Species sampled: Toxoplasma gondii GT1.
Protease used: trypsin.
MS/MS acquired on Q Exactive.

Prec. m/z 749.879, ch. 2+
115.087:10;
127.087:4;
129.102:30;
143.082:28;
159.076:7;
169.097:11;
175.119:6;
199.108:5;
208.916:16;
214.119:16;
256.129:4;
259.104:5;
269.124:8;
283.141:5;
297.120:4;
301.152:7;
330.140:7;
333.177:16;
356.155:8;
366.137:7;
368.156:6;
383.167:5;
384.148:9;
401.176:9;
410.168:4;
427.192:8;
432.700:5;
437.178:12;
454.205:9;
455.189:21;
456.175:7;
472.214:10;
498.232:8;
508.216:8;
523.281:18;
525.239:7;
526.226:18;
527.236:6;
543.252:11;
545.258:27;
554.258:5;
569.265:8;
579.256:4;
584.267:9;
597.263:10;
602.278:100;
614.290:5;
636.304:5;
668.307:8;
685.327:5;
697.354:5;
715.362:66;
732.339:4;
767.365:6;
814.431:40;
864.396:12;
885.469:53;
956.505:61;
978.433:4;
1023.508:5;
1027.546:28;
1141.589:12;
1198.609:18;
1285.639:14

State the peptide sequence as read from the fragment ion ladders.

Precursor record: m/z 749.879 | charge 2+ | neutral mass 1497.743 Da.

y ladder, starting at 19.018 for water plus a proton, read from the C-terminus:
y ion 333.177: +314.159 = a gap that may be K + W (this step gives no order)
y ion 545.258: +212.081 = a gap that may be D + P (this step gives no order)
y ion 602.278: +57.020 = G
y ion 715.362: +113.084 = L/I
y ion 814.431: +99.069 = V
y ion 885.469: +71.038 = A
y ion 956.505: +71.036 = A
y ion 1027.546: +71.041 = A
y ion 1141.589: +114.043 = N
y ion 1198.609: +57.020 = G
y ion 1285.639: +87.030 = S
How far from the last y ion to MH+? 213.11 = a gap that may be G + R, or N + V (this step gives no order)

b ladder (N-terminus first), start = proton (1.007):
b2 143.082: +142.075 = perhaps A + A
b3 214.119: +71.037 = A
b4 301.152: +87.033 = S
b6 472.214: +171.062 = a gap that may be G + N (this step gives no order)
b7 543.252: +71.038 = A
b8 614.290: +71.038 = A
b9 685.327: +71.037 = A

What the steps support is <142.075>ASGNAAAVLG<212.081><314.159>; they leave the rest open. Each L may be isoleucine.

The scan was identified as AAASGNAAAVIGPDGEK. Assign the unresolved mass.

142.075 Da is AA, whose residues add up to 142.074.
212.081 Da is PD, whose residues add up to 212.080.
314.159 Da is GEK, whose residues add up to 314.159.
The whole peptide comes to 1497.742 Da, against 1497.743 measured.

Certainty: near certain
Peak annotations: 333.177 [y3], 545.258 [y5], 602.278 [y6], 715.362 [y7], 814.431 [y8], 885.469 [y9], 956.505 [y10], 1027.546 [y11], 1141.589 [y12], 1198.609 [y13], 1285.639 [y14], 143.082 [b2], 214.119 [b3], 301.152 [b4], 472.214 [b6], 543.252 [b7], 614.290 [b8], 685.327 [b9], 129.102 [y1-H2O], 584.267 [y6-H2O], 697.354 [y7-H2O], 283.141 [b4-H2O], 454.205 [b6-H2O], 455.189 [b6-NH3], 525.239 [b7-H2O], 526.226 [b7-NH3], 597.263 [b8-NH3], 668.307 [b9-NH3], 767.365 [b10-NH3], 115.087 [a2], 159.076 [AS internal], 259.104 [SGN internal], 330.140 [ASGN internal]